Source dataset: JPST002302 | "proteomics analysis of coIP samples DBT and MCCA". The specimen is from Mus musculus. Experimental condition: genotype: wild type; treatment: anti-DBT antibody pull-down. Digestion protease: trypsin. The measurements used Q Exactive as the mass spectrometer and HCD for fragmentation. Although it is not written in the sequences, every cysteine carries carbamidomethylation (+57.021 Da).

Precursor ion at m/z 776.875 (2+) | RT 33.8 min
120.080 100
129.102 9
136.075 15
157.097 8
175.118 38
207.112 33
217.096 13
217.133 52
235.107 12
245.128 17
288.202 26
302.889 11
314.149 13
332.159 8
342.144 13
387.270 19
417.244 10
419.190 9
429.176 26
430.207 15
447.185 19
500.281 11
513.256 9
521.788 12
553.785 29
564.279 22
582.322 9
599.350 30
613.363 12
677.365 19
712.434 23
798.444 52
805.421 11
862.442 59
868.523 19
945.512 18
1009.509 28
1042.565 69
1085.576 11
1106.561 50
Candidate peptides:
- (-17.03)-QTFSPFGQIM(+15.99)EIR (prob. 99%)
Matched intensity: 82%
Cleavages seen: 9 of 12
Order not fixed by the main ion series: Q1-S4
Interpreted peaks:
120.080 100 Imm-F
129.102 9 unassigned
136.075 15 unassigned
157.097 8 unassigned
175.118 38 y1
207.112 33 internal FS-CO
217.096 13 internal FS-H2O
217.133 52 internal PF-CO
235.107 12 internal FS
245.128 17 internal PF
288.202 26 y2
302.889 11 unassigned
314.149 13 unassigned
332.159 8 a3
342.144 13 b3-H2O
387.270 19 unassigned
417.244 10 y3
419.190 9 a4
429.176 26 b4-H2O
430.207 15 internal PFGQ
447.185 19 b4
500.281 11 y4-CH4SO
513.256 9 unassigned
521.788 12 y9-CH4SO++
553.785 29 y9++
564.279 22 y4
582.322 9 unassigned
599.350 30 unassigned
613.363 12 y5-CH4SO
677.365 19 y5
712.434 23 unassigned
798.444 52 y7-CH4SO
805.421 11 y6
862.442 59 y7
868.523 19 unassigned
945.512 18 y8-CH4SO
1009.509 28 y8
1042.565 69 y9-CH4SO
1085.576 11 unassigned
1106.561 50 y9